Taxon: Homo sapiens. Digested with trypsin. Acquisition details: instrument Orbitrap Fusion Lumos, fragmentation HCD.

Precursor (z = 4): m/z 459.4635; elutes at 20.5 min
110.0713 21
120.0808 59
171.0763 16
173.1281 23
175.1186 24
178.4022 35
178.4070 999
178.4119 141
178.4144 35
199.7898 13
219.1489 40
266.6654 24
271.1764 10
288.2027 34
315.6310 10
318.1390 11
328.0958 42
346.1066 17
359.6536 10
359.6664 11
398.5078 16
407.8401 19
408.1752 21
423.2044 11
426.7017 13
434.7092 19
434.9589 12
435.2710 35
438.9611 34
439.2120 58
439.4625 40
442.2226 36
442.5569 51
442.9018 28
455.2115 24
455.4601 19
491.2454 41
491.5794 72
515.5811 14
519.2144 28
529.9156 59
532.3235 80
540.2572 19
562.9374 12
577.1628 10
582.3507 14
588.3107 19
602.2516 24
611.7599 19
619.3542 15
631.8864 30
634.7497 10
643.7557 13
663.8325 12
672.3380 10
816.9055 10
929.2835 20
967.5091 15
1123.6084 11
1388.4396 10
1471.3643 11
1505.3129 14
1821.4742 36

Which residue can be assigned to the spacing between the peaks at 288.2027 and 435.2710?
The spacing comes out at 147.0683. That corresponds to phenylalanine (F), residue mass 147.0684.

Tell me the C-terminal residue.
Arginine [R].

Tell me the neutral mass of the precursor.
1833.825 Da, i.e. (m/z − 1.00728) × 4.

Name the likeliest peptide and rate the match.
1. ESM(ox)FGYHGHGPSPFLR: 99%

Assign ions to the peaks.
175.1186 (y1), 288.2027 (y2), 435.2710 (y3), 532.3235 (y4), 266.6654 (y4++), 619.3542 (y5), 967.5091 (y9), 442.2226 (y12+++), 491.2454 (y13+++), 540.2572 (y14+++), 271.1764 (y2-NH3), 346.1066 (b3-H2O), 455.2115 (parent-NH3++++), 110.0713 (imm. H), 120.0808 (imm. F), 442.5569 (y12+++ isotope), 455.4601 (parent-NH3++++ isotope), 491.5794 (y13+++ isotope)